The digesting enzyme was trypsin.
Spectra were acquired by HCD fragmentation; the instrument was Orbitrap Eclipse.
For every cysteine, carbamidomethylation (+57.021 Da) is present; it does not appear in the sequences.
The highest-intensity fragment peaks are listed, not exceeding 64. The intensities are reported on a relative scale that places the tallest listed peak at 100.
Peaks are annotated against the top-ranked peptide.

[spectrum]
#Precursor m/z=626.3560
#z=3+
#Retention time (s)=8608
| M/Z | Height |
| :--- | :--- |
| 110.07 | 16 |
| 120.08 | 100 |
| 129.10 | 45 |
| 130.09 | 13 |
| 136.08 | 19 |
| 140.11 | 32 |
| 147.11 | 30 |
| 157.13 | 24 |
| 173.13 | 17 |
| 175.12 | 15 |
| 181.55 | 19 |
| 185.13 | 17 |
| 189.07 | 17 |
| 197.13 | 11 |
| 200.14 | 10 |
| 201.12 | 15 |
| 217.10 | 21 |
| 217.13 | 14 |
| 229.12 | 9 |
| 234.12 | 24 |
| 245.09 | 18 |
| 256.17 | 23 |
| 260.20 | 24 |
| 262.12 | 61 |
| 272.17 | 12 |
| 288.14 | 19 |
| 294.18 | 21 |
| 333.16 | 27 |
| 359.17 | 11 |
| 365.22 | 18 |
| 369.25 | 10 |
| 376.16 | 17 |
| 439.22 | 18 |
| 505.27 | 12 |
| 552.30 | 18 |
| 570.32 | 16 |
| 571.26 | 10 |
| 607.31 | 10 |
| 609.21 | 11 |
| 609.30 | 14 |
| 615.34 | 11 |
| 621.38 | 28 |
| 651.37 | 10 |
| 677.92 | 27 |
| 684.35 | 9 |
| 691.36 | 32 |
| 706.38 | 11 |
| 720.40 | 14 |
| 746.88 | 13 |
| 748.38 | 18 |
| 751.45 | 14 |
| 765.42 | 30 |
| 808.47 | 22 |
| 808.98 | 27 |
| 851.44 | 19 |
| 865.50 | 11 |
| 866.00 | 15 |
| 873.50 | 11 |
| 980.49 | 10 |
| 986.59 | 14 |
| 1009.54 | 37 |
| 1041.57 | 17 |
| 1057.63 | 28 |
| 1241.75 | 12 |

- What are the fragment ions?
  147.11 is y1 +K; 260.20 is y2 +I; 873.50 is y7; 986.59 is y8 +L; 1057.63 is y9 +A; 1241.75 is y10 +K[Propionyl]; 621.38 is y10^2; 677.92 is y11^2 +L; 751.45 is y12^2 +F; 808.47 is y13^2 +N; 865.50 is y14^2 +N; 262.12 is b2 +FN; 376.16 is b3 +N; 129.10 is y1-H2O; 130.09 is y1-NH3; 245.09 is b2-NH3; 234.12 is a2; 369.25 is LK[Propionyl]A internal; 120.08 is imm F; 808.98 is y13^2 13C; 866.00 is y14^2 13C

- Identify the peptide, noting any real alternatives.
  {"FNNFLK[Propionyl]ALQEKVEIK": "90%"}